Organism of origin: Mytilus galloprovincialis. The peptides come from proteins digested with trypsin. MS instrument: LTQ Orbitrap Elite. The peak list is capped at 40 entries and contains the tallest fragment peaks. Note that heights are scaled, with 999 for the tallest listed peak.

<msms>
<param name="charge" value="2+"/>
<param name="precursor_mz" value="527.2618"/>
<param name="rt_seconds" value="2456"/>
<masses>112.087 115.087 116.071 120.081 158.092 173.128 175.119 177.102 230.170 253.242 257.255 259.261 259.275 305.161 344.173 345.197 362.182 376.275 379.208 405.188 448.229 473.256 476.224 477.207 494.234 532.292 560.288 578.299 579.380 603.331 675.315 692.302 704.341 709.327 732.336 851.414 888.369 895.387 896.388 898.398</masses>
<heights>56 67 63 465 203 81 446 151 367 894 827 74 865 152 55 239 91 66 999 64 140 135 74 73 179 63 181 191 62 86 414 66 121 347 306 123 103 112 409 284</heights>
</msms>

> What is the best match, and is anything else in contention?
[+229.1629]-DQSN[+0.9840]GFR, probability 99%

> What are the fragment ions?
- immonium R-17, 112.087
- immonium F, 120.081
- y1-17, 158.092
- y1, 175.119
- cleaved tag, 230.170
- y2-17, 305.161
- b1, 345.197
- y3-17, 362.182
- y3, 379.208
- b2, 473.256
- y4-18, 476.224
- y4-17, 477.207
- y4, 494.234
- a3, 532.292
- b3, 560.288
- b4, 675.315
- y6-17, 692.302
- a5, 704.341
- y6, 709.327
- b5, 732.336

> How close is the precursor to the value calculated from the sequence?
Compared with the calculated m/z (527.2618), the error amounts to +0.1 ppm.

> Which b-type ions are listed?
b1, b2, b3, b4 and b5.

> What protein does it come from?
Thioredoxin domain-containing protein 17 (MGAL_10B091914, A0A8B6C797), residues 77 to 83.

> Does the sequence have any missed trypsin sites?
No, none.